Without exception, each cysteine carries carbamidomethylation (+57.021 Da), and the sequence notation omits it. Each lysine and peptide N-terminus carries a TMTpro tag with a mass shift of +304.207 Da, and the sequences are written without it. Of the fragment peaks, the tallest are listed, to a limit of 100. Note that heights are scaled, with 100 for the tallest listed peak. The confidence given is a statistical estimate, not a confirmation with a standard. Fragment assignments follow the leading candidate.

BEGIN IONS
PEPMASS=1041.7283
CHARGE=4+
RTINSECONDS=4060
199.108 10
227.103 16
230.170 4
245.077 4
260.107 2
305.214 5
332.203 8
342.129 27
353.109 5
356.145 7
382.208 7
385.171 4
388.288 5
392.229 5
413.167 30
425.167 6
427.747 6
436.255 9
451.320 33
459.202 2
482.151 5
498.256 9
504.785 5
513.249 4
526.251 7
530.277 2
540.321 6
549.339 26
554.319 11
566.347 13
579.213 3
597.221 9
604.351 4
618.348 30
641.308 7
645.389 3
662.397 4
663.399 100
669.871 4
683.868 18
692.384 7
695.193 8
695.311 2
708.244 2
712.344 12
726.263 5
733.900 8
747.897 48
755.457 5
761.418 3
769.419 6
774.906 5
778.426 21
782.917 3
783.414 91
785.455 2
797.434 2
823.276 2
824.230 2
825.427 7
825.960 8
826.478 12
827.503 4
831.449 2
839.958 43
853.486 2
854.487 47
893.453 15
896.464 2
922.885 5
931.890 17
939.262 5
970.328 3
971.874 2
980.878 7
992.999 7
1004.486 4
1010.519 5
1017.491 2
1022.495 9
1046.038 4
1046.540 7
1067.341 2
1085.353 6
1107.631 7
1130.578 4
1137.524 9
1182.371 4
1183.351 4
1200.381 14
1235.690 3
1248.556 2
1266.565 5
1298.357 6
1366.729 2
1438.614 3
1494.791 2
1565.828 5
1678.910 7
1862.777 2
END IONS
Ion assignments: 199.108 internal PE-CO; 227.103 internal PE; 245.077 internal ED; 260.107 internal QM; 305.214 whole tag; 332.203 y3^2; 342.129 internal PED; 356.145 internal PEE; 382.208 internal PGVQ; 392.229 b4^2; 413.167 internal PEDA; 427.747 b5^2; 436.255 b1; 451.320 y1; 459.202 internal QMQA; 504.785 b7^2; 513.249 internal PGVQM; 526.251 internal PEDAI; 549.339 b2; 554.319 b8^2; 566.347 y2; 618.348 b9^2; 641.308 internal PGVQMQ; 645.389 y3-H2O; 663.399 y3; 683.868 b10^2; 695.193 internal PEES(ph)GD; 747.897 b11^2; 774.906 b12-NH3^2; 778.426 y4; 783.414 b12^2; 831.449 b13-NH3^2; 839.958 b13^2; 854.487 b5; 893.453 y5; 931.890 y14-H3PO4^2; 971.874 y14-H2O^2; 980.878 y14^2; 1004.486 y6-H2O; 1010.519 b16^2; 1022.495 y6; 1046.038 b17^2; 1046.540 b17^2 iso1; 1107.631 b8; 1137.524 y7; 1235.690 b9; 1248.556 y8-H2O; 1266.565 y8; 1366.729 b10; 1438.614 y10; 1494.791 b11; 1565.828 b12; 1678.910 b13; 1862.777 y14-H3PO4
Assignment: MLPHAPGVQMQAIPEDAIPEES(ph)GDEDEDDPDK (99%)
Modifications: phosphorylation on S22 | Theoretical neutral mass: 4162.8885 Da | Precursor error: -1.1 ppm | Share of listed intensity explained: 77% | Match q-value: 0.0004 | Taxon: Homo sapiens | Observed mass: 4162.884 Da

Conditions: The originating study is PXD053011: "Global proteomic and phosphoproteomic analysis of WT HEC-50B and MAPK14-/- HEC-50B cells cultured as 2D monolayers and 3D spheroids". The sample material stems from Homo sapiens. Recorded for this sample: strain: HEC-50B; material: cells; time: 12 days culture; extract: phosphopeptides (Fe-NTA enrichment); mixed conditions: wild type and MAPK14 knockout, 2D monolayer and 3D spheroid; fraction: 2. Proteolytic enzyme: trypsin. Fragmentation was carried out by HCD, with Orbitrap Exploris 480 as the instrument.